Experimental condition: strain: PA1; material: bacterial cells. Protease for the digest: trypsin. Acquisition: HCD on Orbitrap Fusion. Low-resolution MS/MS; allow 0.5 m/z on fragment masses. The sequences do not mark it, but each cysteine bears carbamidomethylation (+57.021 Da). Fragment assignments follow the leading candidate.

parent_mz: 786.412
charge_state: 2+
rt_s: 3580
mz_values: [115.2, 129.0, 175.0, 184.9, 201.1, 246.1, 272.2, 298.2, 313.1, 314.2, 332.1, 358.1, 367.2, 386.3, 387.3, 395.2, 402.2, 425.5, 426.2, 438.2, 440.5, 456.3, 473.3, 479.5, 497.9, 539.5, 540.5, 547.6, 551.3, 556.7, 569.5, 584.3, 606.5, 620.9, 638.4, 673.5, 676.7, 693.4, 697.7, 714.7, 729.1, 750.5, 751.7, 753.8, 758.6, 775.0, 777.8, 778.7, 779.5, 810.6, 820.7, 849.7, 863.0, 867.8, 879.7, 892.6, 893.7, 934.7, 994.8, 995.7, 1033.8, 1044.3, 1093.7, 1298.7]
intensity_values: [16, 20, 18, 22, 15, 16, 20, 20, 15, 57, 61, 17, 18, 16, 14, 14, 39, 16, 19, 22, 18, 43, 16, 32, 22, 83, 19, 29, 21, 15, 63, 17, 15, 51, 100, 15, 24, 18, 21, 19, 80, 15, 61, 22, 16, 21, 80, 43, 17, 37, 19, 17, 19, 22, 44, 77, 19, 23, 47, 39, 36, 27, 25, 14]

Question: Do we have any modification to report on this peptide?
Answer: No reportable modification.

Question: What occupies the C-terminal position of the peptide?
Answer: Arginine [R].

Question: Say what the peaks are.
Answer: 402.2 y3 +INR | 539.5 y4 +H | 638.4 y5 +V | 751.7 y6 +L | 879.7 y7 +K | 440.5 y7++ | 994.8 y8 +D | 497.9 y8++ | 1093.7 y9 +V | 547.6 y9++ | 620.9 y10++ +F | 729.1 y12++ +SE | 332.1 b3 +DSE | 479.5 b4 +F | 693.4 b6 +VD | 934.7 b8 +KL | 1033.8 b9 +V | 272.2 y2-NH3 | 314.2 b3-H2O | 777.8 precursor-H2O++ | 540.5 y4 isotope

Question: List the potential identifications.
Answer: DSEFVDKLVHINR - firm, 99%